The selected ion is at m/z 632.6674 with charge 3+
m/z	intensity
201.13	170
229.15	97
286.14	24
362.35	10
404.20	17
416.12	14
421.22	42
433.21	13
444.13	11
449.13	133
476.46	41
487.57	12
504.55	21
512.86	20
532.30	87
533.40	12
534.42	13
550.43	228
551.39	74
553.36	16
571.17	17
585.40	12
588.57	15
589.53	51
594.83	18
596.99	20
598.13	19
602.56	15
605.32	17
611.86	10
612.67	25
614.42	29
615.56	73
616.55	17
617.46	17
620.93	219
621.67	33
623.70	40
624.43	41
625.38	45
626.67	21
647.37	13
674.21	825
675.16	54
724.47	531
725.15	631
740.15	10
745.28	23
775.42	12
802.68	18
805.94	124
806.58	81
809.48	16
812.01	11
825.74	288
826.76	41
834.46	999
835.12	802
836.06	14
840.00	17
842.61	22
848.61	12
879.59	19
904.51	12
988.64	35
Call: DLGYTPGLQPEASHVAIK
Match confidence: 0.90
Theoretical neutral mass: 1894.9789 Da
Error: +0.8 ppm
Explained intensity: 56%
Cleavages seen: 7 of 17
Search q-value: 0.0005
Residues whose order the peaks leave open: D1-L2, L8-Q9, P10-K18
Identified fragments:
476.46,y9++
596.99,y11++
625.38,y12++
674.21,y13++
724.47,y14++
805.94,y15++
834.46,y16++
229.15,b2
286.14,b3
449.13,b4
512.86,b10-H2O++
201.13,a2
421.22,a4
550.43,b5 or y5-NH3
825.74,y16-H2O++ or y16-NH3++

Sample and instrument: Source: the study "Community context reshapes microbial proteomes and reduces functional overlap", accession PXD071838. Proteolysis: trypsin. Peptide fragmentation: CID. The fragment scans are low resolution (about ±0.5 m/z).